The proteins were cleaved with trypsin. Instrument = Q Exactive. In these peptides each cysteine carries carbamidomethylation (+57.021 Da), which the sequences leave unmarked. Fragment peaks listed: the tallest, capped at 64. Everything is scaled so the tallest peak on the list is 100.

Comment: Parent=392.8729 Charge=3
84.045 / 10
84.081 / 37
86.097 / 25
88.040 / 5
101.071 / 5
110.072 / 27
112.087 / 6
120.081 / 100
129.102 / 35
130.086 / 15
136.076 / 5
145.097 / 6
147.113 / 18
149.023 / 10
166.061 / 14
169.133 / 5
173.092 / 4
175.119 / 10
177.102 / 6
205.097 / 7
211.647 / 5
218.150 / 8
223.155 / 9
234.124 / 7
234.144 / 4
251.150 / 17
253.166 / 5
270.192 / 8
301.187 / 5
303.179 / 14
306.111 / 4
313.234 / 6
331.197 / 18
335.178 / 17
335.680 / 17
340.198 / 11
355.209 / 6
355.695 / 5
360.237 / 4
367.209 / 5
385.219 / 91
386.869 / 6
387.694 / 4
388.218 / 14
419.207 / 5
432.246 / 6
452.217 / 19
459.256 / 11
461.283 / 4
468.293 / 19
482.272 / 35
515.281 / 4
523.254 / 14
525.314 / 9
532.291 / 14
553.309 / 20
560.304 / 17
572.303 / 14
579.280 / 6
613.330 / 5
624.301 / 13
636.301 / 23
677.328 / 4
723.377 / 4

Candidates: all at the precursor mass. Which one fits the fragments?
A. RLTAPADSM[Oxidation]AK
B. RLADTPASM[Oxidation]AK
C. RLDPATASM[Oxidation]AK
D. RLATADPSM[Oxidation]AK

C. Matched ions (b and y): 4 for A, 5 for B, 9 for C and 4 for D.

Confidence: secure
Identified fragments: immonium K-NH3 84.081; immonium L/I 86.097; immonium D 88.040; immonium R-NH3 112.087; y1-H2O 129.102; y1-NH3 130.086; y1 147.113; y2 218.150; b2-NH3 253.166; b2 270.192; y3-CH4SO 301.187; int ASM[Oxidation] 306.111; b3-H2O 367.209; b3 385.219; p-H2O³⁺ 386.869; y8-H2O²⁺ 387.694; y4-CH4SO 388.218; y4 452.217; y5-CH4SO 459.256; b4 482.272; y5 523.254; a5 525.314; b5 553.309; y6-CH4SO 560.304; y6 624.301; y7-H2O 677.328